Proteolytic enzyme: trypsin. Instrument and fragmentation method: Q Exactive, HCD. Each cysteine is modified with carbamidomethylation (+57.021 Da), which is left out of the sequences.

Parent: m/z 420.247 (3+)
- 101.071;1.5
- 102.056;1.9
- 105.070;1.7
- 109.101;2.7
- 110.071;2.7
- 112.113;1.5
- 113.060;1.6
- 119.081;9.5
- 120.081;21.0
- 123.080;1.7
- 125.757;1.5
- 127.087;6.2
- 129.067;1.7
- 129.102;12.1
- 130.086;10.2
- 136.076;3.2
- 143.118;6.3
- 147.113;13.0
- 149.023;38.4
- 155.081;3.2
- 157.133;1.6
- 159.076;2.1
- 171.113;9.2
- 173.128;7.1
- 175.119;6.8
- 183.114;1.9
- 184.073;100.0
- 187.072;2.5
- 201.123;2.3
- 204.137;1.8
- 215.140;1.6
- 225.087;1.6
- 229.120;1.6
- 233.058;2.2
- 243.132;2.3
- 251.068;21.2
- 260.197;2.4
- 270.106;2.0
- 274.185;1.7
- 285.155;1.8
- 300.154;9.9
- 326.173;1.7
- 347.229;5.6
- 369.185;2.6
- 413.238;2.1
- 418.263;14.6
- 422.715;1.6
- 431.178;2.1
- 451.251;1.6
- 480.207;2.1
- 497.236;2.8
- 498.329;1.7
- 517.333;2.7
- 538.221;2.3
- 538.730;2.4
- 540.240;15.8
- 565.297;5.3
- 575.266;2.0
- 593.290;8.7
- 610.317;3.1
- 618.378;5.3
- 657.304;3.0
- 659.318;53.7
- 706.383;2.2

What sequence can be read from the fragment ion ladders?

The precursor sits at m/z 420.247 with charge 3+, so the neutral mass is 1257.719 Da.

Reading from the C-terminal end, the y series starts at water plus a proton (19.018):
y1 147.113: +128.095 = K
y2 260.197: +113.084 = L/I
y3 347.229: +87.032 = S
y4 418.263: +71.034 = A
y5 517.333: +99.070 = V
y6 618.378: +101.045 = T
Remaining mass between the last y ion and MH+: 640.35 = a gap of unknown composition

b ladder as read from the N-terminus, with a proton (1.007) as the base:
b2 171.113: +170.106 = possibly A + V, or G + L/I
b3 300.154: +129.041 = E
b4 413.238: +113.084 = L/I

Between the cleavages of b 413.238 and y 618.378, by the precursor mass: 228.12 = possibly D + L/I, or E + V

These steps get as far as (170.106 Da)EL(228.12 Da)TVASLK, leaving the gaps open. L stands for leucine or isoleucine, which have the same mass.

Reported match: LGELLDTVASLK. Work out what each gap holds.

LG weighs 170.106, for the gap of 170.106.
LD weighs 228.111, for the gap of 228.12.
Total: 1257.718 Da calculated, 1257.719 Da from the precursor.

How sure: 99%
Peak identities:
418.263 → y4
147.113 → y1
129.102 → y1-H2O
130.086 → y1-NH3
300.154 → b3
171.113 → b2
143.118 → a2
347.229 → y3
618.378 → y6
517.333 → y5
260.197 → y2
201.123 → y4-NH3^2
413.238 → b4
102.056 → E immonium